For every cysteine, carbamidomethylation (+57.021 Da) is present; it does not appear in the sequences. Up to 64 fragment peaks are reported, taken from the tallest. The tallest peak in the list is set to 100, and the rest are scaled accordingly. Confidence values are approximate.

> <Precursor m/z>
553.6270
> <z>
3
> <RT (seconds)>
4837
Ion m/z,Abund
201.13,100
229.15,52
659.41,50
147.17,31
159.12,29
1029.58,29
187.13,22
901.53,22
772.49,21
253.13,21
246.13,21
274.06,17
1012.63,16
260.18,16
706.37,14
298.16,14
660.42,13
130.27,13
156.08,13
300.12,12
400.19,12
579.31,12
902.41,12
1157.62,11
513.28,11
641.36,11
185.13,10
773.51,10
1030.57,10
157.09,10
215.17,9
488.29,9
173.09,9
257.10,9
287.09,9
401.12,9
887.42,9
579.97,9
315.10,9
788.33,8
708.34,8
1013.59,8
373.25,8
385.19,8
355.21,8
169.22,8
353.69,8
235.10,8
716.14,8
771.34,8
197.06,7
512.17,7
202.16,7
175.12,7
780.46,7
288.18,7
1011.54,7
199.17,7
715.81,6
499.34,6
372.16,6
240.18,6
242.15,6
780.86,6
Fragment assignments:
y(1)	147.17
y(2)	260.18
y(3)	373.25
y(3)^2	187.13
y(4)	488.29
y(6)	659.41
y(7)	772.49
y(8)	901.53
y(9)	1029.58
y(10)	1157.62
y(10)^2	579.31
y(12)^2	716.14
y(13)^2	780.46
b(2)	229.15
b(7)	887.42
y(2)-H2O	242.15
y(3)-H2O	355.21
y(6)-H2O	641.36
y(9)-H2O	1011.54
y(13)-H2O^2	771.34
b(3)-H2O	298.16
a(2)	201.13
immonium W	159.12
y(6) 13C	660.42
y(7) 13C	773.51
y(8) 13C	902.41
y(9) 13C	1030.57
Candidate: VESWKQEIGNDLIK
Estimated confidence: high
Alternative assignments: none found
Elemental formula: C74H119N19O24
Mass error: -5.0 ppm
From protein: Peptidyl-prolyl cis-trans isomerase (AB1Y20_008354, A0AB34ITC5)
Position in protein: 38-51
Observed mass: 1657.859 Da
Order taken from the database: S3-W4, G9-N10

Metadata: The sample under study is from Prymnesium parvum. Experimental condition: strain: 12B1; material: lyophilized cell pellet; extract: tryptic peptides (urea/SDS lysate). Digestion: trypsin. MS/MS on Orbitrap Fusion, fragmentation by HCD. Fragment tolerance: 0.5 m/z.